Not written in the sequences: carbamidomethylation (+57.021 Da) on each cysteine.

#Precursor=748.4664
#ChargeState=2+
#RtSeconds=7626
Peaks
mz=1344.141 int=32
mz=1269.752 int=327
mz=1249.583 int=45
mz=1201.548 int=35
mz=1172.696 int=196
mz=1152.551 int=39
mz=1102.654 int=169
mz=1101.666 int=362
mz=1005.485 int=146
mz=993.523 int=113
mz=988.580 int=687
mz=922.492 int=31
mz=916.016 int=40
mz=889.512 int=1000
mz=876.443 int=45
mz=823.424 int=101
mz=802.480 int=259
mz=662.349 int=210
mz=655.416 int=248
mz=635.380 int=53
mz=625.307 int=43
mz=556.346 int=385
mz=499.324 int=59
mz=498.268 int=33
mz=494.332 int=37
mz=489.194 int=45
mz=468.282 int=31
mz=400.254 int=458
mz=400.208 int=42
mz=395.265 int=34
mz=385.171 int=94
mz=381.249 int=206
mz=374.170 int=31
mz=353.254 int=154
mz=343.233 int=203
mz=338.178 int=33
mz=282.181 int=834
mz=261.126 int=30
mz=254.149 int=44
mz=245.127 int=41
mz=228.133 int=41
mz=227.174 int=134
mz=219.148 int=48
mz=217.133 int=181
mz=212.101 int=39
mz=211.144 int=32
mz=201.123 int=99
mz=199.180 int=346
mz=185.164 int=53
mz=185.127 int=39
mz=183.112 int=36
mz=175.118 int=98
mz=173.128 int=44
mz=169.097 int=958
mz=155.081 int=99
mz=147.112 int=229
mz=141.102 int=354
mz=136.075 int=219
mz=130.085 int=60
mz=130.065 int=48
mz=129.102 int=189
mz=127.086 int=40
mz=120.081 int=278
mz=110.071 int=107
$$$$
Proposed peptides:
1) ILPALVSFVGVGPVK (prob. 99%)
Chemical formula: C73H122N16O17 | Mass error: +0.6 ppm | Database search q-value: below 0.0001 | Observed mass: 1494.918 Da | Order not shown by the fragments: P13-V14
Marked peaks: 120.081 -> imm(F) | 127.086 -> GP-CO internal | 129.102 -> y1-H2O | 130.085 -> y1-NH3 | 141.102 -> PA-CO internal | 147.112 -> y1 | 155.081 -> GP internal | 169.097 -> PA internal | 185.127 -> AL internal | 199.180 -> a2 | 211.144 -> LP internal | 227.174 -> b2 | 254.149 -> VGP internal | 282.181 -> LPA internal | 343.233 -> y3 | 381.249 -> PALV internal | 395.265 -> b4 | 400.254 -> y4 | 468.282 -> PALVS internal | 499.324 -> y5 | 556.346 -> y6 | 635.380 -> y13++ | 655.416 -> y7 | 802.480 -> y8 | 889.512 -> y9 | 988.580 -> y10 | 1101.666 -> y11 | 1172.696 -> y12 | 1269.752 -> y13

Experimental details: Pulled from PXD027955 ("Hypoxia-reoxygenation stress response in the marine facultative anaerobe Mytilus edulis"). The sample analysed here came from Mytilus edulis. Cleaved with trypsin. Spectra from Q Exactive.